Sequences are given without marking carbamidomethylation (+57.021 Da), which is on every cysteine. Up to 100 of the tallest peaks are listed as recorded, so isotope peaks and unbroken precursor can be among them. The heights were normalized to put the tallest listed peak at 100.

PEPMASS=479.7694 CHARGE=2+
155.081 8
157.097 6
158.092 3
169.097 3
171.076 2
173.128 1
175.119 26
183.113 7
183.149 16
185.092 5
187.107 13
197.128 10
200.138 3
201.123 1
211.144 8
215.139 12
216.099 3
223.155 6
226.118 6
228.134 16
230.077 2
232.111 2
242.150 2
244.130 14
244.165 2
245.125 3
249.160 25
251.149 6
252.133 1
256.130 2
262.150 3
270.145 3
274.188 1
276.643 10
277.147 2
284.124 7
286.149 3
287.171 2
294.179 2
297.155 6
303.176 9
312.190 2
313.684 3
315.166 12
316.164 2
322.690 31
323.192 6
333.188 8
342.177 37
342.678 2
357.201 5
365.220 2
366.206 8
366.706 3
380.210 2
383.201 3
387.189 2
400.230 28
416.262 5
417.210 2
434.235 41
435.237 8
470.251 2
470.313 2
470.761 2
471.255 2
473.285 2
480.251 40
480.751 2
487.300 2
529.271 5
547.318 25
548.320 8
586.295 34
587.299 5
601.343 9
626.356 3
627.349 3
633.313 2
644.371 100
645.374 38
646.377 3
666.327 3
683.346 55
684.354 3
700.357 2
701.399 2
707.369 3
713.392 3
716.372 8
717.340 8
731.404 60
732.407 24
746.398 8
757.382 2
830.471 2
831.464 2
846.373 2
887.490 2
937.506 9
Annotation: 175.119 (y1); 262.150 (y2); 333.188 (y3); 434.235 (y4); 547.318 (y5); 644.371 (y6); 322.690 (y6(2+)); 731.404 (y7); 366.206 (y7(2+)); 830.471 (y8); 887.490 (y9); 228.134 (b3); 315.166 (b4); 626.356 (b7); 158.092 (y1-17); 245.125 (y2-17); 316.164 (y3-17); 417.210 (y4-17); 627.349 (y6-17); 313.684 (y6-18(2+)); 713.392 (y7-18); 357.201 (y7-18(2+)); 297.155 (b4-18); 200.138 (a3); 287.171 (a4); 470.761 (precursor-18(2+)); 471.255 (precursor-17(2+)); 157.097 (int(GV)); 169.097 (int(VS-18)); 183.149 (int(PI-28)); 185.092 (int(SP)); 187.107 (int(VS)); 197.128 (int(IT-18)); 211.144 (int(PI)); 215.139 (int(IT)); 226.118 (int(GVS-18)); 244.130 (int(GVS)); 294.179 (int(PIT-18)); 312.190 (int(PIT)); 323.192 (y6(2+) isotope); 366.706 (y7(2+) isotope); 435.237 (y4 isotope); 548.320 (y5 isotope); 645.374 (y6 isotope); 646.377 (y6 2nd isotope); 732.407 (y7 isotope)
Hits:
1. AGVSPITASR (99%)
Formula: C40H71N13O14
Calculated monoisotopic mass: 957.5243 Da
Error: -0.1 ppm
Cleavages seen: 9 of 9
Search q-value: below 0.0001
Organism: Pseudomonas aeruginosa
Observed mass: 957.524 Da
Stretches of unproven order: none

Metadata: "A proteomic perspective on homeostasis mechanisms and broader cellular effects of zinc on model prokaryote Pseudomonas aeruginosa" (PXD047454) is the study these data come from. Source organism: Pseudomonas aeruginosa PAO1. Sample conditions: material: cells; medium: M9 minimal medium; time: 16 h (mid-log phase). The digestion used trypsin. Acquisition was done on Q Exactive.